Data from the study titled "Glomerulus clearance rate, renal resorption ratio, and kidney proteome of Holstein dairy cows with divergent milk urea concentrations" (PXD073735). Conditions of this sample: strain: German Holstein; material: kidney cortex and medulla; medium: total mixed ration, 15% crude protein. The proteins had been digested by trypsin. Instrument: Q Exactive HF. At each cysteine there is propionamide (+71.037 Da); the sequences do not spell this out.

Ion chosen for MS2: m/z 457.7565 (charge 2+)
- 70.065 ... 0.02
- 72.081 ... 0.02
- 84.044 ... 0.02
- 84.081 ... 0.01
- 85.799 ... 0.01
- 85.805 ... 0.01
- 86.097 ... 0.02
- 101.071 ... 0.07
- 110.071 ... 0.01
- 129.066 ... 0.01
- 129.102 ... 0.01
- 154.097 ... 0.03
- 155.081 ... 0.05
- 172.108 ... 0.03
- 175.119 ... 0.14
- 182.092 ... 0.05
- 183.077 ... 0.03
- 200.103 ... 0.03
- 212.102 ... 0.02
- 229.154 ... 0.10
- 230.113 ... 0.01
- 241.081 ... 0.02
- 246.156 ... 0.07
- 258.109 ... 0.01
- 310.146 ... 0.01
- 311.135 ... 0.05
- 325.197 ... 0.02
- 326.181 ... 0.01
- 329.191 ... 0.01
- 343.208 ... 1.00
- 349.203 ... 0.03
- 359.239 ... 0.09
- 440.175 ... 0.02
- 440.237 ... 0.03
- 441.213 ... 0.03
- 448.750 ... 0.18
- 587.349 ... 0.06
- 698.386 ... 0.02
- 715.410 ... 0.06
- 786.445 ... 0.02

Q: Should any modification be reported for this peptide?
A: No.

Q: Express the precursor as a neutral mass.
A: With 1.00728 as the proton mass, (m/z − 1.00728) × 2 = 913.498 Da.

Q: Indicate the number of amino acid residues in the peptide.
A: 8 amino acid residues.

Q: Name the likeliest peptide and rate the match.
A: QAQEVLAR
Probability: 99%

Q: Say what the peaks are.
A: 72.08 [imm V] | 84.04 [imm E-H2O] | 86.10 [imm L/I] | 101.07 [a1] | 172.11 [a2] | 175.12 [y1] | 182.09 [b2-H2O] | 183.08 [b2-NH3] | 200.10 [b2] | 230.11 [QE-CO internal] | 246.16 [y2] | 258.11 [QE internal] | 310.15 [b3-H2O] | 311.14 [b3-NH3] | 349.20 [y6-H2O(2+)] | 359.24 [y3] | 440.18 [b4-NH3] | 448.75 [precursor-H2O(2+)] | 587.35 [y5] | 698.39 [y6-NH3] | 715.41 [y6] | 786.45 [y7]

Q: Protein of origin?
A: Tubulin-specific chaperone C (TBCC, Q3SZE9), residues 112 to 119.

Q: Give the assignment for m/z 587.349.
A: m/z 587.349 is identified as y5, representing the last 5 residues (EVLAR), charge 1+.

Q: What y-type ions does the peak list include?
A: y1, y2, y3, y5, y6 and y7.